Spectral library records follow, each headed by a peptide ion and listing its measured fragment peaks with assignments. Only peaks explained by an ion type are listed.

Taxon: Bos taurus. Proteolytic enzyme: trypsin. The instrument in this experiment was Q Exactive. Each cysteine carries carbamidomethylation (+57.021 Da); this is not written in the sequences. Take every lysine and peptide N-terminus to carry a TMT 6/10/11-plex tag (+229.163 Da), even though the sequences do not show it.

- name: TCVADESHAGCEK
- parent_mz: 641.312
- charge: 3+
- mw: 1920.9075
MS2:
102.055(5.0) [imm(E)]
110.072(100.0) [imm(H)]
133.043(2.1) [imm(C(cam))]
181.108(2.7) [int HA-CO]
197.103(4.1) [int SH-CO]
209.103(4.9) [int HA]
225.098(5.4) [int SH]
230.170(29.0) [tag ion]
303.223(1.9) [a1+]
331.218(4.1) [b1+]
354.142(1.4) [int ESH]
376.275(12.2) [y1+]
465.737(6.6) [y6++]
491.249(5.6) [b2+]
505.319(7.3) [y2+]
509.255(2.4) [y7++]
556.255(3.4) [b8-H2O++]
562.322(2.2) [a3+]
564.764(1.6) [y8-H2O++]
565.261(6.7) [b8++]
590.317(5.1) [b3+]
600.782(2.4) [b9++]
629.285(1.6) [b10++]
635.303(2.2) [p-H2O+++]
635.640(3.0) [p-NH3+++]
661.354(4.0) [b4+]
665.349(6.5) [y3+]
722.370(28.1) [y4+]
775.390(2.7) [y5-H2O+]
776.382(16.4) [b5+]
793.408(26.2) [y5+]
905.425(11.1) [b6+]
930.466(2.1) [y6+]
964.460(3.8) [a7+]
974.446(5.0) [b7-H2O+]
992.455(17.4) [b7+]
$$$$
Estimated probability: 0.99

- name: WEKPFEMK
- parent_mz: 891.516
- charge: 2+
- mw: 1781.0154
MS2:
120.081(3.1) [imm(F)]
230.170(100.0) [tag ion]
376.275(17.8) [y1+]
388.254(4.6) [a1+]
416.249(9.0) [b1+]
507.316(10.9) [y2+]
517.295(2.9) [a2+]
545.292(13.0) [b2+]
619.374(6.9) [y6++]
636.358(3.8) [y3+]
638.361(2.8) [b6++]
683.894(2.8) [y7++]
783.426(2.0) [y4+]
862.463(1.5) [y5-H2O+]
874.560(6.8) [a3+]
880.479(25.3) [y5+]
902.548(16.1) [b3+]
1146.660(1.7) [b5+]
1237.740(4.0) [y6+]
1247.725(1.6) [a6+]
1275.713(5.4) [b6+]
1366.783(3.6) [y7+]
1406.762(2.2) [b7+]
$$$$
Estimated probability: 0.99